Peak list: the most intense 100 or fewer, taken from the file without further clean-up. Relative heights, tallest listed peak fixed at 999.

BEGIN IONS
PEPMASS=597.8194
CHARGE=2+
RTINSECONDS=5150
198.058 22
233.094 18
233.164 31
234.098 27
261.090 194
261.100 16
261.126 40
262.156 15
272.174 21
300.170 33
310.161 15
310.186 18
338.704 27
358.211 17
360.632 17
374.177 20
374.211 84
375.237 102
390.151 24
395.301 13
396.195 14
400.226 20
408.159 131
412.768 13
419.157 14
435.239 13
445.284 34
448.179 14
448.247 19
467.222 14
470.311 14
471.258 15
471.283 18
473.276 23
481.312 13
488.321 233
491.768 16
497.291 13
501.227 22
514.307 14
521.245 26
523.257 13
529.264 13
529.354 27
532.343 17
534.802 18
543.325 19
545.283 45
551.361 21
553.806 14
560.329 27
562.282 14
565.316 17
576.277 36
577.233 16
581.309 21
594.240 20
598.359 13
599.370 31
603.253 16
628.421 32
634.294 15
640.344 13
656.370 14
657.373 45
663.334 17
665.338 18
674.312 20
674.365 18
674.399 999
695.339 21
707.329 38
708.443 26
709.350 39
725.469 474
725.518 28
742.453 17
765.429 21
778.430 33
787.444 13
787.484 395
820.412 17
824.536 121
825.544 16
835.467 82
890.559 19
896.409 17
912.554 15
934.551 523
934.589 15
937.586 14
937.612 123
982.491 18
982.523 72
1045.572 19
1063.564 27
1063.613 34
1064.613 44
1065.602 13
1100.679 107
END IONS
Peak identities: 262.156 y2 +SR; 375.237 y3 +L; 488.321 y4 +L; 674.399 y5 +W; 787.484 y6 +I; 934.551 y7 +F; 1063.613 y8 +E; 261.090 b2 +ME; 408.159 b3 +F; 521.245 b4 +I; 707.329 b5 +W; 820.412 b6 +L; 358.211 y3-NH3; 470.311 y4-H2O; 657.373 y5-NH3; 1045.572 y8-H2O; 390.151 b3-H2O; 233.094 a2; 272.174 internal-IW-CO; 300.170 internal-IW; 560.329 internal-FIWL; 1064.613 y8 isotope
Shortlist: {"MEFIWLLSR": "strong", "MEFIWILSR": "very weak"}
Precursor error: -2.1 ppm; Residues whose order the peaks leave open: S8-R9

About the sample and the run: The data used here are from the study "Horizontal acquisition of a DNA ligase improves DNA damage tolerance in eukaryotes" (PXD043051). This sample is of Adineta vaga origin. The sample: material: whole animal soluble protein extract. For digestion, trypsin was used. Instrument = timsTOF Pro.